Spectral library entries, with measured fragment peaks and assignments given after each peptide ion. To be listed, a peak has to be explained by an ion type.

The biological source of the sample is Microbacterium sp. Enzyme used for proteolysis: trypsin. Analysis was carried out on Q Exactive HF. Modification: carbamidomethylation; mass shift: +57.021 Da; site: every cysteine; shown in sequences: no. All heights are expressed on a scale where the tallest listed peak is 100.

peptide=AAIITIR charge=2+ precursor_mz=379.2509
86.097	100 immonium L/I
115.087	29 a2
143.081	18 b2
175.119	21 y1
256.166	4 b3
389.249	32 y3
502.334	46 y4
615.420	11 y5
P(correct): 99%

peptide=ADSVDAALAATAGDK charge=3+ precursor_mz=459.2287
129.102	68 y1-H2O
147.113	31 y1
159.077	32 a2
187.071	77 b2
258.108	43 int. DAA
319.160	79 y3
390.196	40 y4
491.247	37 y5
562.284	100 y6
633.316	73 y7
P(correct): 99%

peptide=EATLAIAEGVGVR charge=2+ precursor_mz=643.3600
173.092	17 a2
175.119	8 y1
183.076	8 b2-H2O
187.143	9 int. TL-CO
201.087	23 b2
215.139	9 int. TL
284.124	28 b3-H2O
286.176	9 int. ATL
302.135	11 b3
331.209	11 y3
397.208	29 b4-H2O
468.245	25 b5-H2O
487.299	32 y5
616.344	33 y6
687.375	75 y7
800.463	100 y8
871.499	80 y9
984.590	10 y10
1085.636	8 y11
P(correct): 99%

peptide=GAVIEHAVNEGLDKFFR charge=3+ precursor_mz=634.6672
143.118	22 int. AV-CO
171.113	10 int. AV
175.119	24 y1
181.108	11 int. HA-CO
209.104	43 int. HA
228.134	100 b3
249.098	25 int. EH-H2O
267.108	39 int. EH
308.172	7 int. HAV
320.134	14 int. EHA-H2O
322.188	18 y2
338.146	29 int. EHA
341.217	16 b4
380.192	19 int. IEH
451.229	13 int. IEHA
469.254	42 y3
597.351	65 y4
607.321	13 b6
678.354	15 b7
712.378	53 y5
716.873	14 y12 2+
717.372	18 b14 2+
777.419	16 b8
882.485	41 y7
1011.528	17 y8
1077.526	15 b11
1125.567	44 y9
1224.640	32 y10
1295.671	29 y11
1296.679	32 y11 iso1
P(correct): 99%